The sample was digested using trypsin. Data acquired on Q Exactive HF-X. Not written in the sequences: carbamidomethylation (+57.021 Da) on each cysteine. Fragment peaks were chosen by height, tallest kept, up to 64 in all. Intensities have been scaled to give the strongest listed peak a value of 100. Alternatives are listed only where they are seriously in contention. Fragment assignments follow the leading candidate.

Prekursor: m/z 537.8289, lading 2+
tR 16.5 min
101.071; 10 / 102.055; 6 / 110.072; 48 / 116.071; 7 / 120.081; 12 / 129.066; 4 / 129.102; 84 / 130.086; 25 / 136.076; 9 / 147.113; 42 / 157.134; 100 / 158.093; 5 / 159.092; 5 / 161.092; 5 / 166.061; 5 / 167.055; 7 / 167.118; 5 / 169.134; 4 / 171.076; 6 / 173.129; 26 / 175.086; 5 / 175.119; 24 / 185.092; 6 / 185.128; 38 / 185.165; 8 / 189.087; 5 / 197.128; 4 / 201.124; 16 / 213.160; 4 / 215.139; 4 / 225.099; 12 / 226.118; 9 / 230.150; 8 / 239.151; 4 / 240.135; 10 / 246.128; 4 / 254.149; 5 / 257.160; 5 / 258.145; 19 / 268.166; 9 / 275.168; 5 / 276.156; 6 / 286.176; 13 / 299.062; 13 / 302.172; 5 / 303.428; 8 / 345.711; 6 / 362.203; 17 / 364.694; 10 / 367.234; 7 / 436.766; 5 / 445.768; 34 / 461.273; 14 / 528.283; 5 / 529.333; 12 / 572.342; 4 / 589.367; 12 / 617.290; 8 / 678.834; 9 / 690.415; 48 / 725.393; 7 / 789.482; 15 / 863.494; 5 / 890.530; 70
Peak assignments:
* 147.11 = y1 +K
* 275.17 = y2 +Q
* 362.20 = y3 +S
* 461.27 = y4 +V
* 589.37 = y5 +K
* 690.42 = y6 +T
* 345.71 = y6^2
* 789.48 = y7 +V
* 890.53 = y8 +T
* 445.77 = y8^2
* 185.13 = b2 +AI
* 286.18 = b3 +T
* 129.10 = y1-18
* 130.09 = y1-17
* 257.16 = y2-18
* 258.15 = y2-17
* 572.34 = y5-17
* 436.77 = y8-18^2
* 167.12 = b2-18
* 268.17 = b3-18
* 367.23 = b4-18
* 157.13 = a2
* 173.13 = internal TV-28
* 197.13 = internal IT-18
* 201.12 = internal TV
* 215.14 = internal IT
* 230.15 = internal TK
* 302.17 = internal TVT
* 101.07 = imm(Q)
Best hit: AITVTKVSQK
Assignment confidence: confident
Other possibilities: n/a
Calculated mass: 1073.6445 Da
Explained intensity: 68%
Backbone bonds with an ion: 8 of 9
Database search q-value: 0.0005
Order not shown by the fragments: A1-I2